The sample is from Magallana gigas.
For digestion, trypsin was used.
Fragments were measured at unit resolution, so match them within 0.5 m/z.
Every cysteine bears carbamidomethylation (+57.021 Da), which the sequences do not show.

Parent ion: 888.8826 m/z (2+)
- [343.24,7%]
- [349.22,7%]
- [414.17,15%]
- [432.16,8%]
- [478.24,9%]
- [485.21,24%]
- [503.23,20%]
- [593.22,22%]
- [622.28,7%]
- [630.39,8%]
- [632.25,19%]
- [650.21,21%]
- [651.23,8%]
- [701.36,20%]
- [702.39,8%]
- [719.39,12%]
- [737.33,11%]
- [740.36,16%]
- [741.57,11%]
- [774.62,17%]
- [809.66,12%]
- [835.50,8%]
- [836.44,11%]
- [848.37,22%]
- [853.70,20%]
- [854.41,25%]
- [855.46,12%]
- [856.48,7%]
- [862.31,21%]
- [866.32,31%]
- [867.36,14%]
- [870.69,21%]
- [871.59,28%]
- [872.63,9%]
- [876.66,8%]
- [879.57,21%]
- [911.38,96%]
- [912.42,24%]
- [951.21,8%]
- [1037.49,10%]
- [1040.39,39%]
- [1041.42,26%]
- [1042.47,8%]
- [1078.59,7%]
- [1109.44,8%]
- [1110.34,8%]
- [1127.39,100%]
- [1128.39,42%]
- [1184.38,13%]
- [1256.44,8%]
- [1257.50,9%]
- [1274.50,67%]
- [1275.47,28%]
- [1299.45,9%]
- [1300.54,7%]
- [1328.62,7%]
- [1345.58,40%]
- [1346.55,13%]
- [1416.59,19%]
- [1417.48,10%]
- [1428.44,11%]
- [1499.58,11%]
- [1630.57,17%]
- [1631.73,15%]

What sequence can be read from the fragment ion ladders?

Neutral mass 1775.751 Da (precursor m/z 888.8826, 2+).

y-ion ladder, read starting at the C-terminus, from H2O plus a proton (19.018):
y(n) 349.22: +330.20 = residues not identified by this step
y(n) 478.24: +129.02 = E
y(n) 593.22: +114.98 = D
y(n) 740.36: +147.14 = F
y(n) 854.41: +114.05 = N
y(n) 911.38: +56.97 = G
y(n) 1040.39: +129.01 = E
y(n) 1127.39: +87.00 = S
y(n) 1274.50: +147.11 = F
y(n) 1345.58: +71.08 = A
y(n) 1416.59: +71.01 = A
From the final y ion to the whole peptide (MH+): 360.17 = residues not identified by this step

b ions in order from the N-terminus, measured from a proton (1.007):
b(n) 432.16: +431.15 = residues not identified by this step
b(n) 503.23: +71.07 = A
b(n) 650.21: +146.98 = F
b(n) 737.33: +87.12 = S
b(n) 866.32: +128.99 = E
b(n) 1037.49: +171.17 = possibly G + N
b(n) 1184.38: +146.89 = F
b(n) 1299.45: +115.07 = D
b(n) 1428.44: +128.99 = E
b(n) 1499.58: +71.14 = A
b(n) 1630.57: +130.99 = M
Last b ion to whole peptide (MH+, less water): 128.18 = K/Q

These steps get as far as <gap 360.17>AAFSEGNFDEAM(K/Q), leaving the gaps open.

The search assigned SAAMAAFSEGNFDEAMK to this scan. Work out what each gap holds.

SAAM weighs 360.147, for the gap of 360.17.
Its calculated mass is 1775.749 Da, and the precursor gives 1775.751.

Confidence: 0.99
Assignments: 349.22 y3; 478.24 y4; 593.22 y5; 740.36 y6; 854.41 y7; 911.38 y8; 1040.39 y9; 1127.39 y10; 1274.50 y11; 1345.58 y12; 1416.59 y13; 432.16 b5; 503.23 b6; 650.21 b7; 737.33 b8; 866.32 b9; 1037.49 b11; 1184.38 b12; 1299.45 b13; 1428.44 b14; 1499.58 b15; 1630.57 b16; 1109.44 y10-H2O; 1256.44 y11-H2O; 1257.50 y11-NH3; 1328.62 y12-NH3; 343.24 b4-H2O; 414.17 b5-H2O; 485.21 b6-H2O; 632.25 b7-H2O; 848.37 b9-H2O; 622.28 a7; 836.44 y16-H2O++ or y7-H2O; 651.23 b7 iso1; 855.46 y7 iso1; 867.36 b9 iso1; 912.42 y8 iso1; 1041.42 y9 iso1; 1128.39 y10 iso1; 1275.47 y11 iso1; 1300.54 b13 iso1; 1346.55 y12 iso1; 1417.48 y13 iso1; 1631.73 b16 iso1